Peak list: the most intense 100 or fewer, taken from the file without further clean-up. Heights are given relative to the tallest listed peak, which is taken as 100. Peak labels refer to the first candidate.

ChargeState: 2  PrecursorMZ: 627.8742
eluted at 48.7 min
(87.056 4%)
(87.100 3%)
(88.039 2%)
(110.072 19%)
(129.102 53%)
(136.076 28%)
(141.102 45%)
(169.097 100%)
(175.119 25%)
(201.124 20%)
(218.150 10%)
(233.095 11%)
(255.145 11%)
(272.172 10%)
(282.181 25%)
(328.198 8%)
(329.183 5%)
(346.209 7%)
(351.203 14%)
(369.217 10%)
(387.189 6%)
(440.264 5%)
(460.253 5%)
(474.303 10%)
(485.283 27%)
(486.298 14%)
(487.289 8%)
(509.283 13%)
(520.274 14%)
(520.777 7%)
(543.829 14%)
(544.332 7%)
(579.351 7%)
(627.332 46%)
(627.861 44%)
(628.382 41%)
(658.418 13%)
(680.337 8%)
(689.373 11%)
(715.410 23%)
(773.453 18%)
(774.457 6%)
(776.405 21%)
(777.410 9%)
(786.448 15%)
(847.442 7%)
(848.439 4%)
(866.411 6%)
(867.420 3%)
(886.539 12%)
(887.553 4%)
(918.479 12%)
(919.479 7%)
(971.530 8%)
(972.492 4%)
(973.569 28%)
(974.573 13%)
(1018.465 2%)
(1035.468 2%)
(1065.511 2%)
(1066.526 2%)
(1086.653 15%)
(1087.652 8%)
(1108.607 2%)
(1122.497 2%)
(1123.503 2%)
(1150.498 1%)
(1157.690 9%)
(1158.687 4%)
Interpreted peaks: 218.15 -> y2 +AK, 346.21 -> y3 +Q, 474.30 -> y4 +K, 773.45 -> y7 +DAL, 886.54 -> y8 +L, 973.57 -> y9 +S, 487.29 -> y9^2, 1086.65 -> y10 +L, 543.83 -> y10^2, 1157.69 -> y11 +A, 579.35 -> y11^2, 169.10 -> b2 +PA, 282.18 -> b3 +L, 369.22 -> b4 +S, 129.10 -> y1-18, 201.12 -> y2-17, 328.20 -> y3-18, 329.18 -> y3-17, 351.20 -> b4-18, 141.10 -> a2, 387.19 -> int SLDA, 88.04 -> imm. D, 544.33 -> y10^2 isotope, 774.46 -> y7 isotope, 974.57 -> y9 isotope, 1087.65 -> y10 isotope, 1158.69 -> y11 isotope
Suggested sequence: PALSLDALKQAK (0.99)
Modifications: none; Elemental formula: C56H99N15O17; Monoisotopic mass: 1253.7343 Da; Precursor error: -0.4 ppm; Cleavages seen: 8 of 11; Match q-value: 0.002; Species: Mus musculus; Order taken from the database: D6-L8, A11-K12

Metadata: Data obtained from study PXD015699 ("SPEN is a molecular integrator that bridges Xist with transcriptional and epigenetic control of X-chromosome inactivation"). The sample was taken from Mus musculus. Experimental condition: material: nuclear extract; extract: GFP-trap immunoprecipitate. Cleavage enzyme: trypsin. Spectra were acquired by HCD fragmentation; the instrument was Q Exactive HF-X.